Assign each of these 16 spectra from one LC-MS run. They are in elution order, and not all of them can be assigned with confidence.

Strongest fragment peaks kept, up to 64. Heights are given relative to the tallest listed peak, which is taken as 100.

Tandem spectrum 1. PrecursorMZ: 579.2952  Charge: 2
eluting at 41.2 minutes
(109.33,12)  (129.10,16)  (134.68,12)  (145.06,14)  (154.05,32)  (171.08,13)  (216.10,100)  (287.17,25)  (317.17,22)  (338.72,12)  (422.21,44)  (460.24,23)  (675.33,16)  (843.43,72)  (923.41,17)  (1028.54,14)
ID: SGAVPAGSAPSEK (strong)
Peak annotations:
(109.33,12) [?]  (129.10,16) [y1-18]  (134.68,12) [?]  (145.06,14) [b2]  (154.05,32) [?]  (171.08,13) [?]  (216.10,100) [b3]  (287.17,25) [?]  (317.17,22) [?]  (338.72,12) [?]  (422.21,44) [y9^2+]  (460.24,23) [y4]  (675.33,16) [y7]  (843.43,72) [y9]  (923.41,17) [?]  (1028.54,14) [?]

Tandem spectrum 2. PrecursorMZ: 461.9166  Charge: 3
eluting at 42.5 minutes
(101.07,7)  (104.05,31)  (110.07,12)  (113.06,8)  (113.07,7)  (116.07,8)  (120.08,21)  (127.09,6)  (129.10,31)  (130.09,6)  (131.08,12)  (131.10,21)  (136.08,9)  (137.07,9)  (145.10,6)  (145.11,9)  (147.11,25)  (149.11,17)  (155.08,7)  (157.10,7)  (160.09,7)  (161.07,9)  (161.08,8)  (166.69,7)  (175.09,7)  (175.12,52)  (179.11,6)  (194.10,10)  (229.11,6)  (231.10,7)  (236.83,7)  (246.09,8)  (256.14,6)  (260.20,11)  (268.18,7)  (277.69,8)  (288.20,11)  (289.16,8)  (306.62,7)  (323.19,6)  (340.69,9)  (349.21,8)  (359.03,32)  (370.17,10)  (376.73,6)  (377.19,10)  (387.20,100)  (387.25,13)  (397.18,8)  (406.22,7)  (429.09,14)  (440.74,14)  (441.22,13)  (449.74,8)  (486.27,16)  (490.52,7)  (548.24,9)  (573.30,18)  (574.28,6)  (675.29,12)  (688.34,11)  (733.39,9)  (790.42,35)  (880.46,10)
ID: KRPSLDNSVPDR (strong)
Peak annotations:
(101.07,7) [?]  (104.05,31) [?]  (110.07,12) [?]  (113.06,8) [?]  (113.07,7) [?]  (116.07,8) [?]  (120.08,21) [?]  (127.09,6) [?]  (129.10,31) [?]  (130.09,6) [?]  (131.08,12) [?]  (131.10,21) [?]  (136.08,9) [?]  (137.07,9) [?]  (145.10,6) [?]  (145.11,9) [?]  (147.11,25) [?]  (149.11,17) [?]  (155.08,7) [?]  (157.10,7) [?]  (160.09,7) [?]  (161.07,9) [?]  (161.08,8) [?]  (166.69,7) [?]  (175.09,7) [?]  (175.12,52) [y1]  (179.11,6) [?]  (194.10,10) [y3^2+]  (229.11,6) [?]  (231.10,7) [?]  (236.83,7) [?]  (246.09,8) [?]  (256.14,6) [?]  (260.20,11) [?]  (268.18,7) [b2-17]  (277.69,8) [?]  (288.20,11) [?]  (289.16,8) [?]  (306.62,7) [?]  (323.19,6) [?]  (340.69,9) [b6-17^2+]  (349.21,8) [b6^2+]  (359.03,32) [?]  (370.17,10) [y3-17]  (376.73,6) [?]  (377.19,10) [?]  (387.20,100) [y3]  (387.25,13) [?]  (397.18,8) [?]  (406.22,7) [b7^2+]  (429.09,14) [?]  (440.74,14) [b8-18^2+]  (441.22,13) [?]  (449.74,8) [b8^2+]  (486.27,16) [y4]  (490.52,7) [?]  (548.24,9) [?]  (573.30,18) [y5]  (574.28,6) [?]  (675.29,12) [?]  (688.34,11) [?]  (733.39,9) [?]  (790.42,35) [?]  (880.46,10) [b8-18]

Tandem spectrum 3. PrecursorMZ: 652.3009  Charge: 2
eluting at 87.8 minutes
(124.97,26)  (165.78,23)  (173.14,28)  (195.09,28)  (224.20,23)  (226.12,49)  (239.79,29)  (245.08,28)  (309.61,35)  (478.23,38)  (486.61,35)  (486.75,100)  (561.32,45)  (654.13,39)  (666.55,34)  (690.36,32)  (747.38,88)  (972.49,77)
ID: EDSPQGEIC(+57.02)IR (very strong)
Peak annotations:
(124.97,26) [?]  (165.78,23) [?]  (173.14,28) [?]  (195.09,28) [?]  (224.20,23) [?]  (226.12,49) [int PQ]  (239.79,29) [?]  (245.08,28) [b2]  (309.61,35) [?]  (478.23,38) [y8-17^2+]  (486.61,35) [?]  (486.75,100) [y8^2+]  (561.32,45) [y4]  (654.13,39) [?]  (666.55,34) [?]  (690.36,32) [y5]  (747.38,88) [y6]  (972.49,77) [y8]

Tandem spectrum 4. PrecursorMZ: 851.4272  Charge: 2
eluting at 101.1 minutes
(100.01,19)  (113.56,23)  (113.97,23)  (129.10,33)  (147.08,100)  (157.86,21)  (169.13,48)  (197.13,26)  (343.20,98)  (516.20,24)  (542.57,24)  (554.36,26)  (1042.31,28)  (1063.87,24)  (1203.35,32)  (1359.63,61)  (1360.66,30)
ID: KVHDSFTTIGDASPVQ (weak)
Peak annotations:
(100.01,19) [?]  (113.56,23) [?]  (113.97,23) [?]  (129.10,33) [?]  (147.08,100) [y1]  (157.86,21) [?]  (169.13,48) [int PV-28]  (197.13,26) [int PV]  (343.20,98) [y3]  (516.20,24) [?]  (542.57,24) [?]  (554.36,26) [?]  (1042.31,28) [?]  (1063.87,24) [?]  (1203.35,32) [?]  (1359.63,61) [b13]  (1360.66,30) [?]

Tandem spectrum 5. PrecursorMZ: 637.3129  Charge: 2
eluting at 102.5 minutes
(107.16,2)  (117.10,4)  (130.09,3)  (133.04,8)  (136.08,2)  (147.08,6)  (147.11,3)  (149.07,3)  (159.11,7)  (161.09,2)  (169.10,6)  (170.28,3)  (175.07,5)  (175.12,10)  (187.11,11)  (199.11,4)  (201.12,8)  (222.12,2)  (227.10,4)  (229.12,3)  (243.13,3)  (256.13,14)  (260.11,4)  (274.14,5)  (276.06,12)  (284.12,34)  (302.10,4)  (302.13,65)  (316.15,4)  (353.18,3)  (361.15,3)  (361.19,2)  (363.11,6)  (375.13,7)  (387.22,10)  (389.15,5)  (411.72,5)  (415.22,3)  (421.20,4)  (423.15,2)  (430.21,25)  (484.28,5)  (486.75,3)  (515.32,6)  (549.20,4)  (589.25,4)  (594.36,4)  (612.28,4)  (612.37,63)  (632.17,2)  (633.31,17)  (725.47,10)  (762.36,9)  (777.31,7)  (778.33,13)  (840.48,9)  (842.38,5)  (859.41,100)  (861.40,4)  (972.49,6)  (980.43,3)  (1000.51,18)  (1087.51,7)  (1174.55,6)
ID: VSDLPEGTNWR (very strong)
Peak annotations:
(107.16,2) [?]  (117.10,4) [?]  (130.09,3) [?]  (133.04,8) [?]  (136.08,2) [?]  (147.08,6) [?]  (147.11,3) [?]  (149.07,3) [?]  (159.11,7) [a2]  (161.09,2) [?]  (169.10,6) [b2-18]  (170.28,3) [?]  (175.07,5) [?]  (175.12,10) [y1]  (187.11,11) [b2]  (199.11,4) [int PE-28]  (201.12,8) [int DL-28]  (222.12,2) [?]  (227.10,4) [int PE]  (229.12,3) [int DL]  (243.13,3) [?]  (256.13,14) [?]  (260.11,4) [?]  (274.14,5) [a3]  (276.06,12) [?]  (284.12,34) [b3-18]  (302.10,4) [?]  (302.13,65) [b3]  (316.15,4) [int SDL]  (353.18,3) [?]  (361.15,3) [?]  (361.19,2) [y2]  (363.11,6) [?]  (375.13,7) [?]  (387.22,10) [a4]  (389.15,5) [?]  (411.72,5) [?]  (415.22,3) [b4]  (421.20,4) [y7-18^2+]  (423.15,2) [?]  (430.21,25) [y7^2+]  (484.28,5) [?]  (486.75,3) [y8^2+]  (515.32,6) [?]  (549.20,4) [?]  (589.25,4) [?]  (594.36,4) [?]  (612.28,4) [?]  (612.37,63) [?]  (632.17,2) [?]  (633.31,17) [y5]  (725.47,10) [?]  (762.36,9) [y6]  (777.31,7) [?]  (778.33,13) [?]  (840.48,9) [?]  (842.38,5) [y7-17]  (859.41,100) [y7]  (861.40,4) [?]  (972.49,6) [y8]  (980.43,3) [?]  (1000.51,18) [?]  (1087.51,7) [y9]  (1174.55,6) [y10]
Another precursor seems to contribute: SSVC(+57.02)DIPPTGLK (2+), giving y1 at 147.11, b2 at 175.07, y5 at 515.32, b5 at 549.20, y6 at 612.37, y8 at 840.48, y9 at 1000.51

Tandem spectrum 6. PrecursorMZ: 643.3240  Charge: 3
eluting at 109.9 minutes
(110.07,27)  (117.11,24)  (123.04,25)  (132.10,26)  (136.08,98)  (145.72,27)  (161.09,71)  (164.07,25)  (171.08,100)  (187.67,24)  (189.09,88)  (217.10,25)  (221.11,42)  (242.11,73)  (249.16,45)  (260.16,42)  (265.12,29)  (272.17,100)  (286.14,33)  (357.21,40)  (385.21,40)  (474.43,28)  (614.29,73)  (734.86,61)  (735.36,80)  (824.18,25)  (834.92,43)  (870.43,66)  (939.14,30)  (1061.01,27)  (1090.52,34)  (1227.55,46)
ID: TSATVGAIHENAEVFEPR (strong)
Peak annotations:
(110.07,27) [imm. H]  (117.11,24) [?]  (123.04,25) [?]  (132.10,26) [?]  (136.08,98) [?]  (145.72,27) [?]  (161.09,71) [a2]  (164.07,25) [?]  (171.08,100) [b2-18]  (187.67,24) [?]  (189.09,88) [b2]  (217.10,25) [?]  (221.11,42) [?]  (242.11,73) [b3-18]  (249.16,45) [?]  (260.16,42) [?]  (265.12,29) [?]  (272.17,100) [y2]  (286.14,33) [?]  (357.21,40) [?]  (385.21,40) [?]  (474.43,28) [?]  (614.29,73) [y10^2+]  (734.86,61) [y13^2+]  (735.36,80) [y13^2+ M+1]  (824.18,25) [?]  (834.92,43) [y15^2+]  (870.43,66) [y16^2+]  (939.14,30) [?]  (1061.01,27) [?]  (1090.52,34) [y9]  (1227.55,46) [?]

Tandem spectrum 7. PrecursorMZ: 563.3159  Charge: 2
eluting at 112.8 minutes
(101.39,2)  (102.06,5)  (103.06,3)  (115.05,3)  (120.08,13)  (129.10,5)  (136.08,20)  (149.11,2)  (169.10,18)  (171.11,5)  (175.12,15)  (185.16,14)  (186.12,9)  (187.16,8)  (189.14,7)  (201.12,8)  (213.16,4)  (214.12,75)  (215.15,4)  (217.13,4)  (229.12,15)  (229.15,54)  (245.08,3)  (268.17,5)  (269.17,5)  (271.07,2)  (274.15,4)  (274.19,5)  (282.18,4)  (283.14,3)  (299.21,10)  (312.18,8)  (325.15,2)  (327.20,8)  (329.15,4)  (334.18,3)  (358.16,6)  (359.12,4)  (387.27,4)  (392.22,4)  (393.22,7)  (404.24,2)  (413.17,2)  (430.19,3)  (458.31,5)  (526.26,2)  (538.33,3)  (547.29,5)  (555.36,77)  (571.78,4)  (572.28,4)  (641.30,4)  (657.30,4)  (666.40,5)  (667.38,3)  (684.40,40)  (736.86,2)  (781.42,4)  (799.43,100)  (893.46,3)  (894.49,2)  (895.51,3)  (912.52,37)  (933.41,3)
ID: GGVIDEPALVR (very strong)
Peak annotations:
(101.39,2) [?]  (102.06,5) [imm. E]  (103.06,3) [?]  (115.05,3) [b2]  (120.08,13) [?]  (129.10,5) [?]  (136.08,20) [?]  (149.11,2) [?]  (169.10,18) [int PA]  (171.11,5) [?]  (175.12,15) [y1]  (185.16,14) [int VI-28]  (186.12,9) [a3]  (187.16,8) [?]  (189.14,7) [?]  (201.12,8) [int ID-28]  (213.16,4) [int VI]  (214.12,75) [b3]  (215.15,4) [?]  (217.13,4) [?]  (229.12,15) [int ID]  (229.15,54) [?]  (245.08,3) [int DE]  (268.17,5) [?]  (269.17,5) [?]  (271.07,2) [?]  (274.15,4) [?]  (274.19,5) [y2]  (282.18,4) [int PAL]  (283.14,3) [?]  (299.21,10) [a4]  (312.18,8) [?]  (325.15,2) [?]  (327.20,8) [b4]  (329.15,4) [?]  (334.18,3) [?]  (358.16,6) [?]  (359.12,4) [?]  (387.27,4) [y3]  (392.22,4) [?]  (393.22,7) [?]  (404.24,2) [?]  (413.17,2) [int DEPA]  (430.19,3) [?]  (458.31,5) [y4]  (526.26,2) [?]  (538.33,3) [y5-17]  (547.29,5) [?]  (555.36,77) [y5]  (571.78,4) [?]  (572.28,4) [?]  (641.30,4) [?]  (657.30,4) [?]  (666.40,5) [y6-18]  (667.38,3) [y6-17]  (684.40,40) [y6]  (736.86,2) [?]  (781.42,4) [y7-18]  (799.43,100) [y7]  (893.46,3) [?]  (894.49,2) [?]  (895.51,3) [?]  (912.52,37) [y8]  (933.41,3) [?]

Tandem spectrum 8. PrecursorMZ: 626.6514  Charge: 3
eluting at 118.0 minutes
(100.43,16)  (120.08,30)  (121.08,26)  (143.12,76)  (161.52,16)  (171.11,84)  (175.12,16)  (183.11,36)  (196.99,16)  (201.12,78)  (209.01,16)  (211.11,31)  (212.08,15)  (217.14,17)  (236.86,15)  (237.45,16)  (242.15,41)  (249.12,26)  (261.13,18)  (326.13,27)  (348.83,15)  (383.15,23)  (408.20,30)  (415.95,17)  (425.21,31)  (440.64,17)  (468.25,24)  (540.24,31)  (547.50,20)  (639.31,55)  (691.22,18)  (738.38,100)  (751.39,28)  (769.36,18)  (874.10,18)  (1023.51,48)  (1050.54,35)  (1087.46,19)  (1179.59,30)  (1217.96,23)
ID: VAAVTEQEAEVYHIYR (strong)
Peak annotations:
(100.43,16) [?]  (120.08,30) [?]  (121.08,26) [?]  (143.12,76) [a2]  (161.52,16) [?]  (171.11,84) [b2]  (175.12,16) [y1]  (183.11,36) [?]  (196.99,16) [?]  (201.12,78) [?]  (209.01,16) [?]  (211.11,31) [?]  (212.08,15) [?]  (217.14,17) [?]  (236.86,15) [?]  (237.45,16) [?]  (242.15,41) [b3]  (249.12,26) [?]  (261.13,18) [?]  (326.13,27) [?]  (348.83,15) [?]  (383.15,23) [?]  (408.20,30) [?]  (415.95,17) [?]  (425.21,31) [?]  (440.64,17) [?]  (468.25,24) [?]  (540.24,31) [?]  (547.50,20) [?]  (639.31,55) [?]  (691.22,18) [?]  (738.38,100) [?]  (751.39,28) [y5]  (769.36,18) [y12^2+]  (874.10,18) [?]  (1023.51,48) [?]  (1050.54,35) [y8]  (1087.46,19) [?]  (1179.59,30) [y9]  (1217.96,23) [?]

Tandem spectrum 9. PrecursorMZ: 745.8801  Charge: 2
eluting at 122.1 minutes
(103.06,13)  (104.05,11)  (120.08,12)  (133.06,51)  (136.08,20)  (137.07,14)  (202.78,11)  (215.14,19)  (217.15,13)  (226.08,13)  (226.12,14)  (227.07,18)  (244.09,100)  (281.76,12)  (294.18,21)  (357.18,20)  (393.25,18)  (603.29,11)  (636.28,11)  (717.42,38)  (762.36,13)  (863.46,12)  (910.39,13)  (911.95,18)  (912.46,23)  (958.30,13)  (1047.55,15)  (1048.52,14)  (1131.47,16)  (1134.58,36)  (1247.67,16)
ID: DQLSSDQPQVVFK (very strong)
Peak annotations:
(103.06,13) [?]  (104.05,11) [?]  (120.08,12) [imm. F]  (133.06,51) [?]  (136.08,20) [?]  (137.07,14) [?]  (202.78,11) [?]  (215.14,19) [?]  (217.15,13) [?]  (226.08,13) [b2-18]  (226.12,14) [int QP]  (227.07,18) [b2-17]  (244.09,100) [b2]  (281.76,12) [?]  (294.18,21) [y2]  (357.18,20) [b3]  (393.25,18) [y3]  (603.29,11) [?]  (636.28,11) [?]  (717.42,38) [y6]  (762.36,13) [?]  (863.46,12) [?]  (910.39,13) [?]  (911.95,18) [?]  (912.46,23) [?]  (958.30,13) [?]  (1047.55,15) [y9]  (1048.52,14) [?]  (1131.47,16) [?]  (1134.58,36) [y10]  (1247.67,16) [y11]

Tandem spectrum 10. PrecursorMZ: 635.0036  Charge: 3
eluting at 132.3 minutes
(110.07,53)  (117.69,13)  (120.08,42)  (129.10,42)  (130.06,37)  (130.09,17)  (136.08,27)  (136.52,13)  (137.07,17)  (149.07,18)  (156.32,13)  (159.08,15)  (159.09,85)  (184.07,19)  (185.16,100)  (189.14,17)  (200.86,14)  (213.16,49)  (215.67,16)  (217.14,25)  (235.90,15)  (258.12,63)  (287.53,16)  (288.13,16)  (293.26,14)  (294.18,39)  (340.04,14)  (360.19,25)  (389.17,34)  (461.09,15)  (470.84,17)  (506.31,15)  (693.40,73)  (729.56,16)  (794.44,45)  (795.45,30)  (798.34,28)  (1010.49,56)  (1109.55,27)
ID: VLVGHPDYEVTGGTAIFK (strong)
Peak annotations:
(110.07,53) [imm. H]  (117.69,13) [?]  (120.08,42) [imm. F]  (129.10,42) [y1-18]  (130.06,37) [?]  (130.09,17) [y1-17]  (136.08,27) [imm. Y]  (136.52,13) [?]  (137.07,17) [?]  (149.07,18) [?]  (156.32,13) [?]  (159.08,15) [int TG]  (159.09,85) [?]  (184.07,19) [?]  (185.16,100) [a2]  (189.14,17) [?]  (200.86,14) [?]  (213.16,49) [b2]  (215.67,16) [?]  (217.14,25) [?]  (235.90,15) [?]  (258.12,63) [?]  (287.53,16) [?]  (288.13,16) [?]  (293.26,14) [?]  (294.18,39) [y2]  (340.04,14) [?]  (360.19,25) [?]  (389.17,34) [?]  (461.09,15) [?]  (470.84,17) [?]  (506.31,15) [b5]  (693.40,73) [y7]  (729.56,16) [?]  (794.44,45) [y8]  (795.45,30) [?]  (798.34,28) [?]  (1010.49,56) [b9]  (1109.55,27) [b10]

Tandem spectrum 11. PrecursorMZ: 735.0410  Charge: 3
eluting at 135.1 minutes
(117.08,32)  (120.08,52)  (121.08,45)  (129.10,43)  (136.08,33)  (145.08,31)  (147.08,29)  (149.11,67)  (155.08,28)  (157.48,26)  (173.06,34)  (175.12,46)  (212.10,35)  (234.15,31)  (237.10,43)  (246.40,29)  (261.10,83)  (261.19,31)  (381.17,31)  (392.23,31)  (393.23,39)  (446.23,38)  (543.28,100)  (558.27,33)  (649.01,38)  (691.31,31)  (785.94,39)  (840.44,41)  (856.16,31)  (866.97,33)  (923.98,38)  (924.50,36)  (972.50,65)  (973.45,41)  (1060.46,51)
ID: DGSPNYVIRPYTPISPPDSK (strong)
Peak annotations:
(117.08,32) [?]  (120.08,52) [?]  (121.08,45) [?]  (129.10,43) [y1-18]  (136.08,33) [imm. Y]  (145.08,31) [?]  (147.08,29) [?]  (149.11,67) [?]  (155.08,28) [?]  (157.48,26) [?]  (173.06,34) [b2]  (175.12,46) [?]  (212.10,35) [?]  (234.15,31) [y2]  (237.10,43) [?]  (246.40,29) [?]  (261.10,83) [?]  (261.19,31) [?]  (381.17,31) [?]  (392.23,31) [?]  (393.23,39) [?]  (446.23,38) [y4]  (543.28,100) [y5]  (558.27,33) [?]  (649.01,38) [?]  (691.31,31) [?]  (785.94,39) [?]  (840.44,41) [y8]  (856.16,31) [?]  (866.97,33) [y15^2+]  (923.98,38) [y16^2+]  (924.50,36) [?]  (972.50,65) [y17^2+]  (973.45,41) [?]  (1060.46,51) [?]

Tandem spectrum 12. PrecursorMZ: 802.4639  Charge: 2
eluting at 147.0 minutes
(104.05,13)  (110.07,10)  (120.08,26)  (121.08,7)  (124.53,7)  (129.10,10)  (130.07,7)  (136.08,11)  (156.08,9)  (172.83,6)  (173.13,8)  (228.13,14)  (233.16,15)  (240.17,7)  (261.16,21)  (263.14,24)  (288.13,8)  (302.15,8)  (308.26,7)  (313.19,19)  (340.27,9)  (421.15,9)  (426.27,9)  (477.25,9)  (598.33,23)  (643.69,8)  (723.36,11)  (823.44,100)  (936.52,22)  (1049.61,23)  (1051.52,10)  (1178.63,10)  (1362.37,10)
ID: VVNLELLPQPPQTR (strong)
Peak annotations:
(104.05,13) [?]  (110.07,10) [?]  (120.08,26) [?]  (121.08,7) [?]  (124.53,7) [?]  (129.10,10) [?]  (130.07,7) [?]  (136.08,11) [?]  (156.08,9) [?]  (172.83,6) [?]  (173.13,8) [?]  (228.13,14) [int NL]  (233.16,15) [?]  (240.17,7) [?]  (261.16,21) [?]  (263.14,24) [?]  (288.13,8) [?]  (302.15,8) [?]  (308.26,7) [?]  (313.19,19) [b3]  (340.27,9) [?]  (421.15,9) [?]  (426.27,9) [b4]  (477.25,9) [?]  (598.33,23) [y5]  (643.69,8) [?]  (723.36,11) [?]  (823.44,100) [y7]  (936.52,22) [y8]  (1049.61,23) [y9]  (1051.52,10) [?]  (1178.63,10) [?]  (1362.37,10) [?]

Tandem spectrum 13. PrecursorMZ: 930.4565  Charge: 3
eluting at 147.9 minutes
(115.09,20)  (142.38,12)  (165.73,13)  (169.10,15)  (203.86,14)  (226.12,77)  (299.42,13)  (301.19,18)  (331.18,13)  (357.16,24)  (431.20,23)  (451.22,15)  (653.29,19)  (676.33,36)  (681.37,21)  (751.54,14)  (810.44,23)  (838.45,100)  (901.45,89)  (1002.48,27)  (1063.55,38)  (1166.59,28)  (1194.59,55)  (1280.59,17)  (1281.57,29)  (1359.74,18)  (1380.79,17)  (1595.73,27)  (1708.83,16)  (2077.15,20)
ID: EVRPEAGVPQMPAFDYTPQPYDGPK (strong)
Peak annotations:
(115.09,20) [?]  (142.38,12) [?]  (165.73,13) [?]  (169.10,15) [int PA]  (203.86,14) [?]  (226.12,77) [int PQ]  (299.42,13) [?]  (301.19,18) [y3]  (331.18,13) [?]  (357.16,24) [int PQM]  (431.20,23) [?]  (451.22,15) [y8^2+]  (653.29,19) [?]  (676.33,36) [y6]  (681.37,21) [?]  (751.54,14) [?]  (810.44,23) [a8]  (838.45,100) [b8]  (901.45,89) [y8]  (1002.48,27) [y9]  (1063.55,38) [b10]  (1166.59,28) [?]  (1194.59,55) [b11]  (1280.59,17) [y11]  (1281.57,29) [?]  (1359.74,18) [?]  (1380.79,17) [?]  (1595.73,27) [y14]  (1708.83,16) [?]  (2077.15,20) [?]

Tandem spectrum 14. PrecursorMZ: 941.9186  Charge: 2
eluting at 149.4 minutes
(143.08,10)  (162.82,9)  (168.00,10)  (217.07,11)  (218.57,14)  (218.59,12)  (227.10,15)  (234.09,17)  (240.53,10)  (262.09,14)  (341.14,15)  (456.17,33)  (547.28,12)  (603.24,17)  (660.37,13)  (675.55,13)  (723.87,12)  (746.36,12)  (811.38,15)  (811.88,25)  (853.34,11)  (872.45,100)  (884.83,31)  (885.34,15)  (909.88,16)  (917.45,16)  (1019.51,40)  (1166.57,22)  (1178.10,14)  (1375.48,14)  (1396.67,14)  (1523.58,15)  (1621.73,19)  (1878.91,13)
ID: C(+57.02)TPENDFFPDLSSTPR (strong)
Peak annotations:
(143.08,10) [?]  (162.82,9) [?]  (168.00,10) [?]  (217.07,11) [?]  (218.57,14) [?]  (218.59,12) [?]  (227.10,15) [int PE]  (234.09,17) [a2]  (240.53,10) [?]  (262.09,14) [b2]  (341.14,15) [int PEN]  (456.17,33) [int PEND]  (547.28,12) [y5]  (603.24,17) [int PENDF]  (660.37,13) [y6]  (675.55,13) [?]  (723.87,12) [?]  (746.36,12) [?]  (811.38,15) [y14^2+]  (811.88,25) [?]  (853.34,11) [?]  (872.45,100) [y8]  (884.83,31) [?]  (885.34,15) [?]  (909.88,16) [?]  (917.45,16) [?]  (1019.51,40) [y9]  (1166.57,22) [y10]  (1178.10,14) [?]  (1375.48,14) [?]  (1396.67,14) [?]  (1523.58,15) [?]  (1621.73,19) [y14]  (1878.91,13) [?]

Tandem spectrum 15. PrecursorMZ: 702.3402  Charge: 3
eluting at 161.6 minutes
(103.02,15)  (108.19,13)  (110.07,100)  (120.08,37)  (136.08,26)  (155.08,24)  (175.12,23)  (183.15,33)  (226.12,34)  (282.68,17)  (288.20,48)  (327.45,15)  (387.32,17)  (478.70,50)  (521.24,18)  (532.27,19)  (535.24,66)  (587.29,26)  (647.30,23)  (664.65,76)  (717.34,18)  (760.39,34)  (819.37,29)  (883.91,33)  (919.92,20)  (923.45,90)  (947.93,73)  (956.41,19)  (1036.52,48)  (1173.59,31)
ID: LPGAEGFMEHLYLDDEIR (very strong)
Peak annotations:
(103.02,15) [?]  (108.19,13) [?]  (110.07,100) [imm. H]  (120.08,37) [imm. F]  (136.08,26) [imm. Y]  (155.08,24) [int PG]  (175.12,23) [y1]  (183.15,33) [a2]  (226.12,34) [int PGA]  (282.68,17) [?]  (288.20,48) [y2]  (327.45,15) [?]  (387.32,17) [?]  (478.70,50) [?]  (521.24,18) [?]  (532.27,19) [y4]  (535.24,66) [b10^2+]  (587.29,26) [y9^2+]  (647.30,23) [y5]  (664.65,76) [y17^3+]  (717.34,18) [y11^2+]  (760.39,34) [y6]  (819.37,29) [?]  (883.91,33) [y14^2+]  (919.92,20) [?]  (923.45,90) [y7]  (947.93,73) [y16^2+]  (956.41,19) [?]  (1036.52,48) [y8]  (1173.59,31) [y9]

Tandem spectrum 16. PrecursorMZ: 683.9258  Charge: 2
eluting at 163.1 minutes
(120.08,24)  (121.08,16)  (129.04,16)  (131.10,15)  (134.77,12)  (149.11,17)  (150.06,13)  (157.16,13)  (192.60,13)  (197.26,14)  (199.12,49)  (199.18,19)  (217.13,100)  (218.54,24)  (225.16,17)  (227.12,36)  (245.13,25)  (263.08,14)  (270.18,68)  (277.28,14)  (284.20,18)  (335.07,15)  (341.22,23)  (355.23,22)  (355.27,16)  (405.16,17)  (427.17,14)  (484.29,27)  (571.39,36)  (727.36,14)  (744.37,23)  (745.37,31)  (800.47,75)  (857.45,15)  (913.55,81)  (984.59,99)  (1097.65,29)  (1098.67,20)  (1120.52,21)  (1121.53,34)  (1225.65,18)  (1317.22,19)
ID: VGLIAINDGIILR (strong)
Peak annotations:
(120.08,24) [?]  (121.08,16) [?]  (129.04,16) [?]  (131.10,15) [?]  (134.77,12) [?]  (149.11,17) [?]  (150.06,13) [?]  (157.16,13) [?]  (192.60,13) [?]  (197.26,14) [?]  (199.12,49) [?]  (199.18,19) [?]  (217.13,100) [?]  (218.54,24) [?]  (225.16,17) [?]  (227.12,36) [?]  (245.13,25) [?]  (263.08,14) [?]  (270.18,68) [b3]  (277.28,14) [?]  (284.20,18) [int GLI]  (335.07,15) [?]  (341.22,23) [?]  (355.23,22) [int GLIA]  (355.27,16) [?]  (405.16,17) [?]  (427.17,14) [?]  (484.29,27) [?]  (571.39,36) [y5]  (727.36,14) [?]  (744.37,23) [?]  (745.37,31) [?]  (800.47,75) [y7]  (857.45,15) [?]  (913.55,81) [y8]  (984.59,99) [y9]  (1097.65,29) [?]  (1098.67,20) [?]  (1120.52,21) [?]  (1121.53,34) [?]  (1225.65,18) [?]  (1317.22,19) [?]

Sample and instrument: organism=Physcomitrium patens. 15N metabolic labelling of protonema, mill homogenisation, SDS extraction, FASP tryptic digestion; nanoLC C18 50 cm gradient on Q Exactive Plus, positive mode, top-12 HCD data-dependent acquisition. Recorded for this sample: material: protonema; treatment: high light; time: 1 h; mixed genotypes: wild type background (plastid roGFP2 sensor line) and gr1 knockout. Cleavage enzyme: trypsin. Frag. method: HCD.